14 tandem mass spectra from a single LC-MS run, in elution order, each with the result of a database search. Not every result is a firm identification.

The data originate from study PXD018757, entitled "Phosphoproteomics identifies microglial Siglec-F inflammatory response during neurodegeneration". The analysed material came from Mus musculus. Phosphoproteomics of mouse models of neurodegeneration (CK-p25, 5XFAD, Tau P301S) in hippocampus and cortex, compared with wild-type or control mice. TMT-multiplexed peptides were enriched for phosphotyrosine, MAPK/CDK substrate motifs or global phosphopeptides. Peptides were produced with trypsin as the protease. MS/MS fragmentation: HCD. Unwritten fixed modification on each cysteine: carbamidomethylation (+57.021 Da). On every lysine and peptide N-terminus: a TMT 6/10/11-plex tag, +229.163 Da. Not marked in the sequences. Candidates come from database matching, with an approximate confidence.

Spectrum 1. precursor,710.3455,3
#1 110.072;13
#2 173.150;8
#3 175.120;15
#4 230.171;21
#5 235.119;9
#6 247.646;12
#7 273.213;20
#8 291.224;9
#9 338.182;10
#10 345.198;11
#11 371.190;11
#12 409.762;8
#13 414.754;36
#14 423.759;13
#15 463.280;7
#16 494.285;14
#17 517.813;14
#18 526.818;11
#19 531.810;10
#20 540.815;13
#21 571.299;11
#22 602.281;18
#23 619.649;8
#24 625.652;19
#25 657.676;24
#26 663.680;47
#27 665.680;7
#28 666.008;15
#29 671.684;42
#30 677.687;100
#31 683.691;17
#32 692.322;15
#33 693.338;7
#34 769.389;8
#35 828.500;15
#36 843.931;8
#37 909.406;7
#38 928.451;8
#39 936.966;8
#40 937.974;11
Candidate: DKGS(ph)PHSEGSDRYR
ID confidence: 98%
Alternatives: none
Modifications: phosphorylation on S4
Fragment matches:
m/z 110.07: imm. H
m/z 175.12: y_1
m/z 230.17: cleaved tag
m/z 235.12: int PH
m/z 247.65: y_3 2+
m/z 338.18: y_2
m/z 345.20: b_1
m/z 414.75: b_4-H3PO4 2+
m/z 463.28: b_5-H3PO4 2+
m/z 494.29: y_3
m/z 531.81: b_6-H3PO4 2+
m/z 602.28: y_10 2+
m/z 677.69: parent-H3PO4 3+
m/z 769.39: b_11-H3PO4 2+
m/z 828.50: b_4-H3PO4
m/z 843.93: y_13-H3PO4 2+

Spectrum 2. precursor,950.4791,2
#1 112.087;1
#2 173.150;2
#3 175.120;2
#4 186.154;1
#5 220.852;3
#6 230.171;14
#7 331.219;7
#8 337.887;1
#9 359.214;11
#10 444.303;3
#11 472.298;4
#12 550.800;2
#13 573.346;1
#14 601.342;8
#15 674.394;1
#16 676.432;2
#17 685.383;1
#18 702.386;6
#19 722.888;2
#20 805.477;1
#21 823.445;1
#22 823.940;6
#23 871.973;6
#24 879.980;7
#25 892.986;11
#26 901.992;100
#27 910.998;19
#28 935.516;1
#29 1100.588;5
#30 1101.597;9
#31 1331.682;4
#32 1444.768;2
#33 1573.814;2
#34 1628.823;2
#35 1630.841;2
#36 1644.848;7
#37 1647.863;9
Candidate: ELETPS(ph)EEKSGR
ID confidence: 99%
Alternatives: none
Modifications: phosphorylation on S6
Fragment matches:
m/z 112.09: imm. R-NH3
m/z 175.12: y_1
m/z 230.17: cleaved tag
m/z 331.22: a_1
m/z 359.21: b_1
m/z 444.30: a_2
m/z 472.30: b_2
m/z 550.80: y_8-H3PO4 2+
m/z 573.35: a_3
m/z 601.34: b_3
m/z 674.39: a_4
m/z 676.43: y_4
m/z 702.39: b_4
m/z 805.48: y_5
m/z 1100.59: y_8-H3PO4

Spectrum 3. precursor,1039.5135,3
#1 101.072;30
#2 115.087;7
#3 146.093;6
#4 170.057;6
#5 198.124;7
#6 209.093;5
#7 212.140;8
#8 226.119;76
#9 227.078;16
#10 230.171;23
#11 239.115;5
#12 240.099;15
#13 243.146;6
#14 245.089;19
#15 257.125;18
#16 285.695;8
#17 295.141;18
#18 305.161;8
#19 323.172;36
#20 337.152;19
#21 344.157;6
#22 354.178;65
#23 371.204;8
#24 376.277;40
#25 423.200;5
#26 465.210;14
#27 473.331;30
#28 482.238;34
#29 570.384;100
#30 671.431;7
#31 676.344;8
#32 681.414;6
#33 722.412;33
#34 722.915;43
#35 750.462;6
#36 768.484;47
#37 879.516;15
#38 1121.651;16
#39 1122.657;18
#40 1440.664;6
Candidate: AIRLT(ph)PM(ox)DCGGSSGSGTWSRSGPPK
ID confidence: 50%
Alternatives: none
Fragment matches:
m/z 230.17: cleaved tag
m/z 376.28: y_1
m/z 473.33: y_2
m/z 1440.66: b_10

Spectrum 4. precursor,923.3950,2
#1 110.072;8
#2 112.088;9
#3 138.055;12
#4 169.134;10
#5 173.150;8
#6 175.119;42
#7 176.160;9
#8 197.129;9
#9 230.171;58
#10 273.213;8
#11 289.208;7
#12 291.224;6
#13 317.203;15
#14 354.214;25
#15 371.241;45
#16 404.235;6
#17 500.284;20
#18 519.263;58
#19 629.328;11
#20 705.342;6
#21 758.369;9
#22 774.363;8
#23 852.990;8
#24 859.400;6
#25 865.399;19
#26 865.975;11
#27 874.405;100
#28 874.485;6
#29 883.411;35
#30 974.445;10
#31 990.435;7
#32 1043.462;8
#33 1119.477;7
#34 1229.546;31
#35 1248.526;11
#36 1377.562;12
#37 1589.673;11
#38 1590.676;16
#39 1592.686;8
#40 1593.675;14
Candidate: SSDWS(ph)SEEEEPVR
ID confidence: 98%
Alternatives: none
Modifications: phosphorylation on S5
Fragment matches:
m/z 112.09: imm. R-NH3
m/z 169.13: int PV-CO
m/z 175.12: y_1
m/z 197.13: int PV
m/z 230.17: cleaved tag
m/z 289.21: a_1
m/z 317.20: b_1
m/z 354.21: y_3-NH3
m/z 371.24: y_3
m/z 404.24: b_2
m/z 500.28: y_4
m/z 519.26: b_3
m/z 629.33: y_5
m/z 705.34: b_4
m/z 758.37: y_6
m/z 774.36: b_5-H3PO4
m/z 874.41: parent-H3PO4 2+
m/z 974.45: y_8
m/z 990.44: b_7-H3PO4
m/z 1043.46: y_9-H3PO4
m/z 1119.48: b_8-H3PO4
m/z 1229.55: y_10-H3PO4
m/z 1248.53: b_9-H3PO4
m/z 1377.56: b_10-H3PO4

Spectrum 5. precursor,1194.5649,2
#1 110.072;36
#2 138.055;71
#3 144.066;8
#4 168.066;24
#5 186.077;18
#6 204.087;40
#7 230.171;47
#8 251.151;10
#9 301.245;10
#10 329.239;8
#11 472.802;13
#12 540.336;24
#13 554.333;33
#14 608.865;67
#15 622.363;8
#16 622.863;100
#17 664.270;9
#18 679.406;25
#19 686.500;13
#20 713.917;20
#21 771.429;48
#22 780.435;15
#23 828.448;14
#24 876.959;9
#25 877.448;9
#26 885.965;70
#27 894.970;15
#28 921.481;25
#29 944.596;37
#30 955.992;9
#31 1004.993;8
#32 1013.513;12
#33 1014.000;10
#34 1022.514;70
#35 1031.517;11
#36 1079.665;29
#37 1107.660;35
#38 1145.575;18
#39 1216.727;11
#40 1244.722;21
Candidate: VKGSNYHLS(ph)DNDASDVE
ID confidence: 99%
Alternatives: none
Modifications: phosphorylation on S9
Fragment matches:
m/z 110.07: imm. H
m/z 230.17: cleaved tag
m/z 251.15: int HL
m/z 301.25: a_1
m/z 329.24: b_1
m/z 679.41: b_8 2+
m/z 686.50: b_2
m/z 713.92: b_9-H3PO4 2+
m/z 771.43: b_10-H3PO4 2+
m/z 828.45: b_11-H3PO4 2+
m/z 877.45: b_11 2+
m/z 885.97: b_12-H3PO4 2+
m/z 921.48: b_13-H3PO4 2+
m/z 944.60: b_5
m/z 1004.99: b_14-H2O 2+
m/z 1022.51: b_15-H3PO4 2+
m/z 1079.67: a_6
m/z 1107.66: b_6
m/z 1145.58: parent-H3PO4 2+
m/z 1216.73: a_7
m/z 1244.72: b_7

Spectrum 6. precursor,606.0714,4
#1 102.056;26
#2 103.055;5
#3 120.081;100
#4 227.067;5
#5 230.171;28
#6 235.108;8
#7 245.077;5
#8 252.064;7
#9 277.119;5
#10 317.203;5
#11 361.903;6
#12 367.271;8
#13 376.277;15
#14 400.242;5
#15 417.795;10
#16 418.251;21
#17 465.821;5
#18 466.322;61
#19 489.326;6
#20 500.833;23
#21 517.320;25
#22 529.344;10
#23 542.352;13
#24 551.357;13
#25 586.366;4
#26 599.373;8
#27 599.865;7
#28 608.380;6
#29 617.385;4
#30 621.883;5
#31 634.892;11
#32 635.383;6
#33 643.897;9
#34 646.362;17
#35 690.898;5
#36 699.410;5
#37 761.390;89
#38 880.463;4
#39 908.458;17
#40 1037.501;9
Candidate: STVEDFEANTS(ph)PTKK
ID confidence: 98%
Alternatives: none
Modifications: phosphorylation on S11
Fragment matches:
m/z 102.06: imm. E
m/z 120.08: imm. F
m/z 227.07: int ED-H2O
m/z 230.17: cleaved tag
m/z 245.08: int ED
m/z 277.12: int FE
m/z 317.20: b_1
m/z 367.27: y_2 2+
m/z 376.28: y_1
m/z 400.24: b_2-H2O
m/z 417.80: y_3 2+
m/z 418.25: b_2
m/z 466.32: y_4 2+
m/z 489.33: a_3
m/z 500.83: y_5-H3PO4 2+
m/z 517.32: b_3
m/z 551.36: y_6-H3PO4 2+
m/z 608.38: y_7-H3PO4 2+
m/z 643.90: y_8-H3PO4 2+
m/z 646.36: b_4
m/z 761.39: b_5
m/z 880.46: a_6
m/z 908.46: b_6
m/z 1037.50: b_7

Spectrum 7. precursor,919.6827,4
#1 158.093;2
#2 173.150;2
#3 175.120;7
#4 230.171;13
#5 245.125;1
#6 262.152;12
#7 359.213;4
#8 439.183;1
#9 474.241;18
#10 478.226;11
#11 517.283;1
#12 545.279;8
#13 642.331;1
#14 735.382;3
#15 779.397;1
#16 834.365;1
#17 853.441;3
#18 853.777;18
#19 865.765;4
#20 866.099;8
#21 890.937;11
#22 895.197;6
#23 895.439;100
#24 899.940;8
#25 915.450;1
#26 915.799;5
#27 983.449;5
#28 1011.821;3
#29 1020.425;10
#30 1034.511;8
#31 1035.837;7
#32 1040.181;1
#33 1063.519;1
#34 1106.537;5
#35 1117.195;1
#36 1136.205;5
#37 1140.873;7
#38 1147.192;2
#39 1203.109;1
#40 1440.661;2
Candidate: EDAPPEDKESESEAKLDGETAS(ph)DSESR
ID confidence: 50%
Alternatives: EDAPPEDKESESEAKLDGET(ph)ASDSESR (prob. 40%)
Fragment matches (top candidate):
m/z 158.09: y_1-NH3
m/z 175.12: y_1
m/z 230.17: cleaved tag
m/z 245.13: y_2-NH3
m/z 262.15: y_2
m/z 359.21: b_1
m/z 439.18: int PPED
m/z 474.24: b_2
m/z 478.23: y_4
m/z 517.28: a_3
m/z 545.28: b_3
m/z 642.33: b_4
m/z 735.38: b_9 2+
m/z 834.37: y_8-H3PO4
m/z 853.44: b_17 3+
m/z 983.45: b_7
m/z 1020.43: y_10-H3PO4

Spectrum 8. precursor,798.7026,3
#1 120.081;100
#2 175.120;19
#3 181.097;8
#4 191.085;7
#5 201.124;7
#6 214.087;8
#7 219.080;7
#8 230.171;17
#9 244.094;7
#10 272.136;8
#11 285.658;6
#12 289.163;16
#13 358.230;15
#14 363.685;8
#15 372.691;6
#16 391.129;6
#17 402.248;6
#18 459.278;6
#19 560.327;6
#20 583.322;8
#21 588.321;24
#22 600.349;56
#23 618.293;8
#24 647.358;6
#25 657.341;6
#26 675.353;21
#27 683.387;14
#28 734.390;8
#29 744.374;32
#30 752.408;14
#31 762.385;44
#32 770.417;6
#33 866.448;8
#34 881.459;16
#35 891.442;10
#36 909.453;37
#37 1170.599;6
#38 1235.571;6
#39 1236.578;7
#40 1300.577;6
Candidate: QTESSFM(ox)AGDINST(ph)PTLNR
ID confidence: 95%
Alternatives: none
Modifications: oxidation on M7 and phosphorylation on T14
Fragment matches:
m/z 120.08: imm. F
m/z 175.12: y_1
m/z 191.09: int M(ox)A-CO
m/z 219.08: int M(ox)A
m/z 230.17: cleaved tag
m/z 244.09: int AGD
m/z 272.14: y_2-NH3
m/z 289.16: y_2
m/z 358.23: b_1
m/z 391.13: int M(ox)AGD
m/z 402.25: y_3
m/z 459.28: b_2
m/z 560.33: a_3
m/z 583.32: y_5-NH3
m/z 588.32: b_3
m/z 600.35: y_5
m/z 647.36: a_4
m/z 657.34: b_4-H2O
m/z 675.35: b_4
m/z 683.39: y_6-H3PO4
m/z 734.39: a_5
m/z 744.37: b_5-H2O
m/z 762.39: b_5
m/z 770.42: y_7-H3PO4
m/z 881.46: a_6
m/z 891.44: b_6-H2O
m/z 909.45: b_6
m/z 1235.57: b_10-CH4SO
m/z 1236.58: b_10-CH4SO isotope

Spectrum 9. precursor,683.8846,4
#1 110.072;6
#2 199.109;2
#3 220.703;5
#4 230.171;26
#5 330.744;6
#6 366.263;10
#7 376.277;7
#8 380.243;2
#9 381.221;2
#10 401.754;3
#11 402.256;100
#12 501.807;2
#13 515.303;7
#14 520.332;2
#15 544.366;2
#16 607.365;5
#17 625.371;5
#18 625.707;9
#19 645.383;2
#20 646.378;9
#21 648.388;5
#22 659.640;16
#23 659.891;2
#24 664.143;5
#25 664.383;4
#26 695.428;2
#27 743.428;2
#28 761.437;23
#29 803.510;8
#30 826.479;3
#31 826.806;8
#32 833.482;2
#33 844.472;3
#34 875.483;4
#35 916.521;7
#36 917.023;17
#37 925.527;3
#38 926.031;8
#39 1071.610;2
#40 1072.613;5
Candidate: KTDPEFSGKLT(ph)PGSSGK
ID confidence: 65%
Alternatives: KTDPEFS(ph)GKLTPGSSGK (prob. 35%)
Fragment matches (top candidate):
m/z 230.17: cleaved tag
m/z 376.28: y_1
m/z 381.22: y_6 2+
m/z 402.26: b_3 2+
m/z 515.30: b_5 2+
m/z 520.33: y_3
m/z 607.37: y_4
m/z 646.38: y_5-H2O
m/z 664.38: y_5
m/z 743.43: y_6-H2O
m/z 761.44: y_6
m/z 803.51: b_3
m/z 844.47: y_7-H3PO4
m/z 875.48: int PEFSGK
m/z 916.52: y_14-H3PO4 2+

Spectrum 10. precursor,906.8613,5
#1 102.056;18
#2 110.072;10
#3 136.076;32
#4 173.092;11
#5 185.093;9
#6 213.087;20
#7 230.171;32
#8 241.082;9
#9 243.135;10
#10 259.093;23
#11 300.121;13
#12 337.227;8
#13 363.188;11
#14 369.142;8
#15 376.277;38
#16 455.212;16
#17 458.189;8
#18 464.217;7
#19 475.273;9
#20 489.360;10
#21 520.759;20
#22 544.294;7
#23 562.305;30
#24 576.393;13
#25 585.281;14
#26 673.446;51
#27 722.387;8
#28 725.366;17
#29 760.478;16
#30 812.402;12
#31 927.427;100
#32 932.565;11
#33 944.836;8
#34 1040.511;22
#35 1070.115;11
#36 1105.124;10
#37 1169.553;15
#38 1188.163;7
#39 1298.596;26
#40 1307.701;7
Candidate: SASSYSDIEEIATPDSSAPSS(ph)PKLQHGSTETASPSIK
ID confidence: 40%
Alternatives: SASSYSDIEEIAT(ph)PDSSAPSSPKLQHGSTETASPSIK (prob. 25%); SASSYSDIEEIATPDS(ph)SAPSSPKLQHGSTETASPSIK (prob. 10%); SASSYSDIEEIATPDSS(ph)APSSPKLQHGSTETASPSIK (prob. 10%)
Fragment matches (top candidate):
m/z 102.06: imm. E
m/z 110.07: imm. H
m/z 136.08: imm. Y
m/z 173.09: int AT
m/z 185.09: int PS
m/z 213.09: int PD
m/z 230.17: cleaved tag
m/z 241.08: int EE-H2O
m/z 243.14: int IE
m/z 259.09: int EE
m/z 300.12: int PDS
m/z 337.23: y_4 2+
m/z 376.28: y_1
m/z 458.19: int PDSSA
m/z 475.27: b_3
m/z 489.36: y_2
m/z 544.29: b_4-H2O
m/z 562.31: b_4
m/z 576.39: y_3
m/z 673.45: y_4
m/z 722.39: y_12 2+
m/z 725.37: b_5
m/z 760.48: y_5
m/z 812.40: b_6
m/z 927.43: b_7
m/z 932.57: y_7
m/z 1040.51: b_8
m/z 1070.12: y_16 2+
m/z 1169.55: b_9
m/z 1298.60: b_10

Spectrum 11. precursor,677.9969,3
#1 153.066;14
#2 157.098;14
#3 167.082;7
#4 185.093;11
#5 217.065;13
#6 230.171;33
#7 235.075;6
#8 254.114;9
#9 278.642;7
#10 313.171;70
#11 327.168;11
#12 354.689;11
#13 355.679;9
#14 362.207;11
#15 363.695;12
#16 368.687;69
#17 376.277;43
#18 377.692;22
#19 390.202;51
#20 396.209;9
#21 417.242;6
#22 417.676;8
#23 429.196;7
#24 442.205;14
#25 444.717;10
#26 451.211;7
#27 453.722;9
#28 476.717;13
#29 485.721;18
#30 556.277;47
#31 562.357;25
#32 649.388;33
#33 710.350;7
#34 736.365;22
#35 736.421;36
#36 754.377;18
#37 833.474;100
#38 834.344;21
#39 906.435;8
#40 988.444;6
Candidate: CPS(ph)PTM(ox)SLPSSWK
ID confidence: 99%
Alternatives: none
Modifications: phosphorylation on S3 and oxidation on M6
Fragment matches:
m/z 157.10: int PS-CO
m/z 167.08: int PS-H2O
m/z 185.09: int PS
m/z 217.07: int M(ox)S-H2O
m/z 230.17: cleaved tag
m/z 235.08: int M(ox)S
m/z 362.21: a_1
m/z 376.28: y_1
m/z 390.20: b_1
m/z 417.24: y_5 2+
m/z 556.28: b_3-H3PO4
m/z 562.36: y_2
m/z 649.39: y_3
m/z 736.42: y_4
m/z 754.38: b_5-H3PO4
m/z 833.47: y_5
m/z 834.34: b_5-H2O
m/z 988.44: b_7-H3PO4

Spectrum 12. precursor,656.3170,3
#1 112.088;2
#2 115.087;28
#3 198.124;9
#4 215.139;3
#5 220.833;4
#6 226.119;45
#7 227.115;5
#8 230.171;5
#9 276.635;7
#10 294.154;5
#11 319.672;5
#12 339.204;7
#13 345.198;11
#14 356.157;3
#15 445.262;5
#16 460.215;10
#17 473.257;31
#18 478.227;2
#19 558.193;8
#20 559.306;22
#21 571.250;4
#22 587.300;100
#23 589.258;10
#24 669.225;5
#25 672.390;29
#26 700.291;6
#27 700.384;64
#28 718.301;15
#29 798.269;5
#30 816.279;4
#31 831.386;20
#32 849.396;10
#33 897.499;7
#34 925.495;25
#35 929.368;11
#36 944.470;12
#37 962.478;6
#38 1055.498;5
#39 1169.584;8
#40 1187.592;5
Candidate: DQNLPQILEESRS(ph)E
ID confidence: 75%
Alternatives: DQNLPQILEES(ph)RSE (prob. 25%)
Fragment matches (top candidate):
m/z 112.09: imm. R-NH3
m/z 198.12: int PQ-CO
m/z 226.12: int PQ
m/z 230.17: cleaved tag
m/z 339.20: int LPQ
m/z 345.20: b_1
m/z 445.26: a_2
m/z 460.22: y_4-H3PO4
m/z 473.26: b_2
m/z 558.19: y_4
m/z 559.31: a_3
m/z 587.30: b_3
m/z 589.26: y_5-H3PO4
m/z 669.23: y_5-H2O
m/z 672.39: a_4
m/z 700.38: b_4
m/z 718.30: y_6-H3PO4
m/z 798.27: y_6-H2O
m/z 816.28: y_6
m/z 831.39: y_7-H3PO4
m/z 897.50: a_6
m/z 925.50: b_6
m/z 929.37: y_7
m/z 944.47: y_8-H3PO4
m/z 1169.58: y_10-H3PO4

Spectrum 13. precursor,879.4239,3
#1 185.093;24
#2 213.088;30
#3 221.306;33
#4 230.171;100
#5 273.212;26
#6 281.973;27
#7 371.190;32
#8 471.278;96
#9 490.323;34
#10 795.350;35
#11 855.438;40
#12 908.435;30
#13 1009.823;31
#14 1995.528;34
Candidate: AST(ph)PEIMATTPDGTVSYDNK
ID confidence: 65%
Alternatives: AS(ph)TPEIMATTPDGTVSYDNK (prob. 20%)
Fragment matches (top candidate):
m/z 185.09: int PD-CO
m/z 213.09: int PD
m/z 230.17: cleaved tag
m/z 273.21: a_1
m/z 371.19: int ATTP
m/z 471.28: b_3-H3PO4
m/z 490.32: y_2
m/z 795.35: b_5
m/z 855.44: y_5
m/z 908.44: b_6

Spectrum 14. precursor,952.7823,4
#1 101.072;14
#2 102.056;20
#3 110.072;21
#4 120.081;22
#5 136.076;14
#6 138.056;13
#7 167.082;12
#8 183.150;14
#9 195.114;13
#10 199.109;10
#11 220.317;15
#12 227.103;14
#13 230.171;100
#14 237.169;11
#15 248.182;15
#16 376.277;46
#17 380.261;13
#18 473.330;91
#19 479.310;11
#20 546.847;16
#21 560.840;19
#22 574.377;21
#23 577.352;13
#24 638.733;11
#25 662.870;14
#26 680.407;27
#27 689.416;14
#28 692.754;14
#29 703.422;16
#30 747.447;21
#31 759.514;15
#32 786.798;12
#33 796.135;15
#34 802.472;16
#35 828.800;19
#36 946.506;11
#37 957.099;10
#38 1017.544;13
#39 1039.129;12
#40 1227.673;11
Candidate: TAKPTYLGS(ph)PVKYYFPPIANEETPK
ID confidence: 98%
Alternatives: none
Modifications: phosphorylation on S9
Fragment matches:
m/z 102.06: imm. E
m/z 120.08: imm. F
m/z 136.08: imm. Y
m/z 195.11: int PP
m/z 199.11: int PT
m/z 230.17: cleaved tag
m/z 237.17: y_2 2+
m/z 376.28: y_1
m/z 380.26: b_3 2+
m/z 473.33: y_2
m/z 479.31: b_5 2+
m/z 560.84: b_6 2+
m/z 574.38: y_3
m/z 662.87: y_10 2+
m/z 680.41: b_9-H3PO4 2+
m/z 703.42: y_4
m/z 759.51: b_3
m/z 828.80: b_15 3+
m/z 946.51: y_6
m/z 957.10: b_12-H3PO4 2+
m/z 1017.54: y_7
m/z 1227.67: y_9